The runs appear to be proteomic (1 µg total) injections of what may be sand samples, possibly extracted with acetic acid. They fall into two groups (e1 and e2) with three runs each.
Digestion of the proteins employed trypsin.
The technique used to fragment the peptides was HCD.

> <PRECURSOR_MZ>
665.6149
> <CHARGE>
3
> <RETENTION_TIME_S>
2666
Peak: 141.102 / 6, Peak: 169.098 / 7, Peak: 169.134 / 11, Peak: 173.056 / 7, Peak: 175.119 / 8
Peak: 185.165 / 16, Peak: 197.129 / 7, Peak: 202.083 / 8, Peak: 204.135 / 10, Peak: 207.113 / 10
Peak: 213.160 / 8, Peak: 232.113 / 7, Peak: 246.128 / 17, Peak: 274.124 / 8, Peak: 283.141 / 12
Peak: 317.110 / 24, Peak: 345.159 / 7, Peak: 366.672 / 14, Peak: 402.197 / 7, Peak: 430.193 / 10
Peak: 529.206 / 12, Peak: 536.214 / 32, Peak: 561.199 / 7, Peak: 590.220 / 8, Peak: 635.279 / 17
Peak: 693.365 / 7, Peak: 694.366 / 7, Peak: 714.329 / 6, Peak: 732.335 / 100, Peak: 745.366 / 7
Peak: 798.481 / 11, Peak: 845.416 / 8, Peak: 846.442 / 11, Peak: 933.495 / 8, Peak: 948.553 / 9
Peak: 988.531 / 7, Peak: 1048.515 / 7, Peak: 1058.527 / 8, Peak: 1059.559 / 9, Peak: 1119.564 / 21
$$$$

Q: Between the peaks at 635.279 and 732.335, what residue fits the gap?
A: The residue mass of proline (P) is 97.053, which matches the gap of 97.056.

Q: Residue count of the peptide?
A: Length: 18 residues.

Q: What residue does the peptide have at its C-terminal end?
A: Lysine, K.

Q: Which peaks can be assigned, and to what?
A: 169.134 is internal-PV-CO | 173.056 is internal-DG | 197.129 is internal-PV | 202.083 is b(2) | 204.135 is y(2) | 246.128 is internal-IC[Carbamidomethyl]-CO | 274.124 is internal-IC[Carbamidomethyl] | 317.110 is b(3) | 366.672 is y(7)++ | 402.197 is a(4) | 430.193 is b(4) | 529.206 is internal-PVGC[Carbamidomethyl]D | 536.214 is y(5) | 590.220 is b(5) | 635.279 is y(6) | 714.329 is y(7)-H2O | 732.335 is y(7) | 845.416 is y(8)

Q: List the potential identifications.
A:
1. SNDIC[Carbamidomethyl]VDGEC[Carbamidomethyl]LPVGC[Carbamidomethyl]DGK - very strong, 99%

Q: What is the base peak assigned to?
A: That peak, m/z 732.335, is y(7): the last 7 residues (PVGCDGK), charge 1+.